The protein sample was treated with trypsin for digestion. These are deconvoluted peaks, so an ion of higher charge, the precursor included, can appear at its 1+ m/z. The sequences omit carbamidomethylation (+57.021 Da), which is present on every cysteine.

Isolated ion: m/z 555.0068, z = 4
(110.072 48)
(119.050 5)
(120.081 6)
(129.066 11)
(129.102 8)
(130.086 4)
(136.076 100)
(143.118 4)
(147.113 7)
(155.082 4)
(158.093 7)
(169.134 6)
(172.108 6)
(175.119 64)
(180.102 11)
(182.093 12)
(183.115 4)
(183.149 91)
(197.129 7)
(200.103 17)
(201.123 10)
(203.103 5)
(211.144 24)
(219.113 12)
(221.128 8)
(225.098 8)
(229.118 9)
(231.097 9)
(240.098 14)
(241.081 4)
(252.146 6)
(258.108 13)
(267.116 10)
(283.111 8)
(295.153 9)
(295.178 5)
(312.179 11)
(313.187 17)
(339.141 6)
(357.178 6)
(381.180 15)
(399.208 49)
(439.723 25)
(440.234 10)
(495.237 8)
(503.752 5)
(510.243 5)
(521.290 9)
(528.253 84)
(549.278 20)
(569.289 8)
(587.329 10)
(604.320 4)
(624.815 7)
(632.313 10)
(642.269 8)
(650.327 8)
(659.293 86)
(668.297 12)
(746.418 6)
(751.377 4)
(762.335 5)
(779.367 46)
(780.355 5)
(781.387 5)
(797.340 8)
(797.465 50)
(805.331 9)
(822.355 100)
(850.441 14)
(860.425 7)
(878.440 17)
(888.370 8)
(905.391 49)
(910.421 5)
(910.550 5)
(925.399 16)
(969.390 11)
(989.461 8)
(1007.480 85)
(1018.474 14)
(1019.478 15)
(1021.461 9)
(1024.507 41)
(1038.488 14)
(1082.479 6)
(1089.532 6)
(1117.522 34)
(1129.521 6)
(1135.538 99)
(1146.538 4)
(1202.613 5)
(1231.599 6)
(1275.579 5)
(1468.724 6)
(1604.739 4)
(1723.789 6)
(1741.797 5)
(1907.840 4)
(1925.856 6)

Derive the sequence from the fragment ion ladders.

From precursor m/z 555.0068 and charge 4+, the neutral mass comes to 2215.998 Da.

y series read C-terminus first; origin at water plus a proton (19.018):
y1 175.119: +156.101 = R
y2 312.179: +137.060 = H
y3 399.208: +87.029 = S
y4 528.253: +129.045 = E
y5 659.293: +131.040 = M
y6 822.355: +163.062 = Y
y7 969.390: +147.035 = M(+15.99)
y8 1082.479: +113.089 = L/I
Final y -> MH+: 1134.53 = a gap of unknown composition

b ions read from the N-terminal end; the starting point is a proton (1.007):
b2 211.144: +210.137 = a mass that would fit L/I + P
b ion 549.278: +338.134 = a gap of unknown composition
b ion 650.327: +101.049 = T
b ion 779.367: +129.040 = E
b ion 878.440: +99.073 = V
b ion 1007.480: +129.040 = E
b ion 1135.538: +128.058 = Q

Sequence with mass gaps: <210.137><338.134>TEVEQLM[Oxidation]YMESHR. Leu and Ile weigh the same, so both are written L.

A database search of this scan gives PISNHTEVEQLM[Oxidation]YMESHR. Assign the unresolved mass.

PI accounts for the 210.137 gap (calc. 210.137).
SNH accounts for the 338.134 gap (calc. 338.134).
Calculated mass 2215.999 Da; observed 2215.998 Da.

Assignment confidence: high, 99%
Labelled peaks: 175.119 y1, 312.179 y2, 399.208 y3, 528.253 y4, 659.293 y5, 822.355 y6, 969.390 y7, 1082.479 y8, 211.144 b2, 549.278 b5, 650.327 b6, 779.367 b7, 878.440 b8, 439.723 b8^2, 1007.480 b9, 1135.538 b10, 624.815 b11^2, 158.093 y1-17, 295.153 y2-17, 510.243 y4-18, 642.269 y5-17, 805.331 y6-17, 905.391 y7-64, 1018.474 y8-64, 1146.538 y9-64, 1275.579 y10-64, 1604.739 y13-64, 1741.797 y14-64, 632.313 b6-18, 762.335 b7-17, 381.180 b7-18^2, 860.425 b8-18, 989.461 b9-18, 495.237 b9-18^2, 1117.522 b10-18, 1231.599 b11-17, 183.149 a2, 751.377 a7, 850.441 a8, 183.115 internal IS-18, 201.123 internal IS, 203.103 internal TE-28, 225.098 internal SH, 229.118 internal EV, 231.097 internal TE, 240.098 internal EQ-18, 258.108 internal EQ, 339.141 internal SNH, 357.178 internal VEQ, 110.072 immonium H, 136.076 immonium Y, 1019.478 y8-64+i